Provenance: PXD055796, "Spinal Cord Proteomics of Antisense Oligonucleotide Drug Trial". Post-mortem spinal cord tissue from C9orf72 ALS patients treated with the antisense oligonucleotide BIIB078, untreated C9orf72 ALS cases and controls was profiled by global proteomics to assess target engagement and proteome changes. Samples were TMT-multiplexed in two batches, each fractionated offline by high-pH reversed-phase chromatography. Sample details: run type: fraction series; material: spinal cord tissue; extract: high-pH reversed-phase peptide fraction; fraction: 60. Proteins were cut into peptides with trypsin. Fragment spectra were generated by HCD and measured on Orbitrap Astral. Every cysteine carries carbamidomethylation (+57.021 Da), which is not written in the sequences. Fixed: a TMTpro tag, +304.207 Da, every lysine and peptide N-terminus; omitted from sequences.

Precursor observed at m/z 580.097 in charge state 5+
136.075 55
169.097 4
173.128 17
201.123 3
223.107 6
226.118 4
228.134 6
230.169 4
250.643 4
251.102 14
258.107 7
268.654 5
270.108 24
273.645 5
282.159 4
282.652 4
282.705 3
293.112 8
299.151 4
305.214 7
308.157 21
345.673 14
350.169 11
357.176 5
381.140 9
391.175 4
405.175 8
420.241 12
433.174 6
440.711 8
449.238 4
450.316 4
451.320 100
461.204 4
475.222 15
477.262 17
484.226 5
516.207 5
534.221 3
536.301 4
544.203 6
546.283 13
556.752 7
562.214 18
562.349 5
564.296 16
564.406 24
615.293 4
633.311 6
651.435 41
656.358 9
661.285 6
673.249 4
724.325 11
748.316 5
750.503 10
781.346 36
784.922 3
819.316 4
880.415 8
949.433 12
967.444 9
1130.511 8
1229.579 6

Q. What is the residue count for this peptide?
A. Residues: 21.

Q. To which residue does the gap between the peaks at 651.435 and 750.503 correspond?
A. That is a gap of 99.068, so it matches valine (V) (residue mass 99.068).

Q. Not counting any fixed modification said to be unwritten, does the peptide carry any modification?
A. No.

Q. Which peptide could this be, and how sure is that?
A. DGSCGVSYVVQEPGDYEVSIK
Posterior probability: 99%

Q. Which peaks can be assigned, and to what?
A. 451.320: y1, 564.406: y2, 282.705: y2²⁺, 651.435: y3, 750.503: y4, 656.358: y9²⁺, 420.241: b1, 477.262: b2, 564.296: b3, 724.325: b4, 781.346: b5, 880.415: b6, 967.444: b7, 1130.511: b8, 1229.579: b9, 546.283: b3-H2O, 949.433: b7-H2O, 536.301: a3, 173.128: internal SI-CO, 201.123: internal SI, 223.107: internal SY-CO, 228.134: internal VQ, 251.102: internal SY, 258.107: internal QE, 270.108: internal PGD, 293.112: internal YE, 350.169: internal VSY, 357.176: internal VQE, 433.174: internal PGDY, 449.238: internal VSYV, 562.214: internal PGDYE, 661.285: internal PGDYEV, 136.075: imm(Y), 305.214: whole tag

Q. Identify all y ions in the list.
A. y1, y2, y3, y4 and y9.

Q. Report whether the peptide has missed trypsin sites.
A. Zero.

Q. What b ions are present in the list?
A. b1, b2, b3, b4, b5, b6, b7, b8 and b9.

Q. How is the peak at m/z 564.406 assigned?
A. The peak at m/z 564.406 comes from y2, that is, the last 2 residues (IK), charge 1+.